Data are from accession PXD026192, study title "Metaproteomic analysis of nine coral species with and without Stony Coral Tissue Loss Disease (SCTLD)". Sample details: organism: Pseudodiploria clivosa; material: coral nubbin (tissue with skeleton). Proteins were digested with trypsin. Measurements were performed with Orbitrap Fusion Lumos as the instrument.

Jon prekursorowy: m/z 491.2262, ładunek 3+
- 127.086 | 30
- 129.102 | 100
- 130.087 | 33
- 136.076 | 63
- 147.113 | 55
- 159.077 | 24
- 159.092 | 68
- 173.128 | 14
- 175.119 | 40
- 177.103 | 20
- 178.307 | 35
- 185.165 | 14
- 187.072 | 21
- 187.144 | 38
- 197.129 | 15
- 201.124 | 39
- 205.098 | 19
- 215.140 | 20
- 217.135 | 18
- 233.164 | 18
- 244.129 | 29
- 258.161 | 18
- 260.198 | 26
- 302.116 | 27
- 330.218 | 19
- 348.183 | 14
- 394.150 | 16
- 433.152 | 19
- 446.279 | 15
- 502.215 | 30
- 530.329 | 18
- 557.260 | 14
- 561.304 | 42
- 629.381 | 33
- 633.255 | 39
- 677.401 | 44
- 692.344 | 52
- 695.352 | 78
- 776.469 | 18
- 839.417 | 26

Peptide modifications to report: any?
Reportable modification: yes; deamidation on Q3.

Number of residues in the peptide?
A total of 11 residues.

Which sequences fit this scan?
KDQ(deam)EMFMDWIK, probable

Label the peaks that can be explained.
mz,ion
147.113,y1
260.198,y2
446.279,y3
561.304,y4
692.344,y5
839.417,y6
244.129,b2
502.215,b4
633.255,b5
129.102,y1-H2O
130.087,y1-NH3
433.152,internal-MDW
159.092,imm(W)

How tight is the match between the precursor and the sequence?
Theoretical m/z 491.2247; mass error +3.0 ppm.

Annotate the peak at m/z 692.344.
m/z 692.344 is identified as y5, representing the last 5 residues (MDWIK), charge 1+.